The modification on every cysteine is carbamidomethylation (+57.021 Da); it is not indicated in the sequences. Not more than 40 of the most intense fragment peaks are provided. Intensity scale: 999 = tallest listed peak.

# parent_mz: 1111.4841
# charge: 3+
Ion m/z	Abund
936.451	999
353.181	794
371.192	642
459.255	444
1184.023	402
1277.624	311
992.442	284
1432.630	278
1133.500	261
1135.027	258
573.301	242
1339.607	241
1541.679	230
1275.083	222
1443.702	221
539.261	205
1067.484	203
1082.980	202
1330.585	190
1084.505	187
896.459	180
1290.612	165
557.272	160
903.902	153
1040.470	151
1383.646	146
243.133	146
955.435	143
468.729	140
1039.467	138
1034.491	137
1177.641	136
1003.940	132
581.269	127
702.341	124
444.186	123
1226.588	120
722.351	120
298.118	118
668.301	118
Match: EIQWES(ph)LTTSAAEGAHPS(ph)PLMPHENPASGK
P(correct): 98%
Alternatives: none
Mass error: +1.4 ppm; Matched intensity: 73%; Bond coverage: 14 of 29
Assignments:
mz,ion
459.26,y_5
573.30,y_6
702.34,y_7
936.45,y_9
468.73,y_9++
1277.62,y_12
1541.68,y_14
903.90,y_17++
1003.94,y_19++
1039.47,y_20++
1082.98,y_21++
1184.02,y_23++
243.13,b_2
371.19,b_3
557.27,b_4
1443.70,y_14-H3PO4
722.35,y_14-H3PO4++
1135.03,y_23-H3PO4++
1275.08,y_25-H3PO4++
1339.61,y_26-H3PO4++
1432.63,y_27-H3PO4++
353.18,b_3-H2O
539.26,b_4-H2O
668.30,b_5-H2O
444.19,internal QWE

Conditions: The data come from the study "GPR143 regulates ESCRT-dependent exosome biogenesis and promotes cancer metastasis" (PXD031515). Derived from Homo sapiens. MS/MS acquired on Q Exactive.